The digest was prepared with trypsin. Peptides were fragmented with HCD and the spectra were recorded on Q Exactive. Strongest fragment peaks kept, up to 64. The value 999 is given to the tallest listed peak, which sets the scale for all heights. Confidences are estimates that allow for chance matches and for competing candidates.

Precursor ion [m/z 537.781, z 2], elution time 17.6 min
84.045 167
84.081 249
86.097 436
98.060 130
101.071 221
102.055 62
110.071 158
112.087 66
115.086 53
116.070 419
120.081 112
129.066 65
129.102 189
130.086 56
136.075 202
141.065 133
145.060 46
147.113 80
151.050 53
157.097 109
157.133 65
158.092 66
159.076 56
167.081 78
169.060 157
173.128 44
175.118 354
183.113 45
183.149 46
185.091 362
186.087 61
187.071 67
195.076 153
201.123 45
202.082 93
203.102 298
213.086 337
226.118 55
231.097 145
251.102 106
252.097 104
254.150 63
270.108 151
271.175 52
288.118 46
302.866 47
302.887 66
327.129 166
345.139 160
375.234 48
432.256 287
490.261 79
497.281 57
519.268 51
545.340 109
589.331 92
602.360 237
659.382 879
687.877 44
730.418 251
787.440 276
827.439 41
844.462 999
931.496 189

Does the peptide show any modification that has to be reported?
Yes. Modification list: acetylation on the N-terminus.

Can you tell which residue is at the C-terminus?
Arginine, i.e. R.

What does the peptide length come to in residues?
Its length is 12 residues.

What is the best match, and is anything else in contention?
(+42.01)-TSGGAGGLGSLR, high

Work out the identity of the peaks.
175.118 (y(1)) | 375.234 (y(3)) | 432.256 (y(4)) | 545.340 (y(5)) | 602.360 (y(6)) | 659.382 (y(7)) | 730.418 (y(8)) | 787.440 (y(9)) | 844.462 (y(10)) | 931.496 (y(11)) | 231.097 (b(2)) | 288.118 (b(3)) | 345.139 (b(4)) | 158.092 (y(1)-NH3) | 271.175 (y(2)-NH3) | 827.439 (y(10)-NH3) | 213.086 (b(2)-H2O) | 270.108 (b(3)-H2O) | 327.129 (b(4)-H2O) | 116.070 (a(1)) | 203.102 (a(2)) | 101.071 (int. GA-CO) | 129.066 (int. GA) | 145.060 (int. SG) | 173.128 (int. SL-CO) | 183.113 (int. SL-H2O) | 186.087 (int. GGA) | 201.123 (int. SL) | 202.082 (int. SGG) | 86.097 (immonium L/I) | 112.087 (immonium R-NH3)

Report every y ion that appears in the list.
y1, y3, y4, y5, y6, y7, y8, y9, y10 and y11.